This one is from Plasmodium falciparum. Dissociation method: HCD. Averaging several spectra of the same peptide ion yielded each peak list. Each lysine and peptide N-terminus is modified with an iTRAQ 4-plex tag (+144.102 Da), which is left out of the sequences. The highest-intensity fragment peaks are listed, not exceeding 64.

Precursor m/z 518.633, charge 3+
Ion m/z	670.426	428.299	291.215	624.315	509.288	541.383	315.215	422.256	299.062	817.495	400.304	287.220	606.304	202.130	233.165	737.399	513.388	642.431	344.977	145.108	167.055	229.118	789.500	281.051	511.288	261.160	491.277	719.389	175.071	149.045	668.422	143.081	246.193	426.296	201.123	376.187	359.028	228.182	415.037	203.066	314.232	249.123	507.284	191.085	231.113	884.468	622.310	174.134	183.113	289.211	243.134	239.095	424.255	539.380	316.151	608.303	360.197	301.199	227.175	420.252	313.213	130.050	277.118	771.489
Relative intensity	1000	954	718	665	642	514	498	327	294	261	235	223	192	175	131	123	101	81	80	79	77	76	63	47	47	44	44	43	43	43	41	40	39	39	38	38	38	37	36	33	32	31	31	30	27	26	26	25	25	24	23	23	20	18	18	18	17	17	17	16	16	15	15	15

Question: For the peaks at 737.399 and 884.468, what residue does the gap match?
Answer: The gap amounts to 147.069; the matching residue is phenylalanine (F) at residue mass 147.068.

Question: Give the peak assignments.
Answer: 145.108 -> tag ion, 174.134 -> a1, 175.071 -> internal DS-CO, 201.123 -> internal LD-CO, 202.130 -> b1, 203.066 -> internal DS, 227.175 -> internal IL, 229.118 -> internal LD, 233.165 -> internal FL-CO, 243.134 -> internal LE, 249.123 -> internal EF-CO, 261.160 -> internal FL, 277.118 -> internal EF, 287.220 -> a2, 291.215 -> y1, 315.215 -> b2, 316.151 -> internal LDS, 360.197 -> y5-H2O++, 376.187 -> internal FLD, 400.304 -> a3, 422.256 -> y2, 428.299 -> b3, 491.277 -> y3-H2O, 509.288 -> y3, 513.388 -> a4, 541.383 -> b4, 606.304 -> y4-H2O, 624.315 -> y4, 642.431 -> a5, 670.426 -> b5, 719.389 -> y5-H2O, 737.399 -> y5, 789.500 -> a6, 817.495 -> b6, 884.468 -> y6

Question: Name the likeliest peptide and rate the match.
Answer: GILLEFLDSMK
Probability: 99%
Not ruled out: none in contention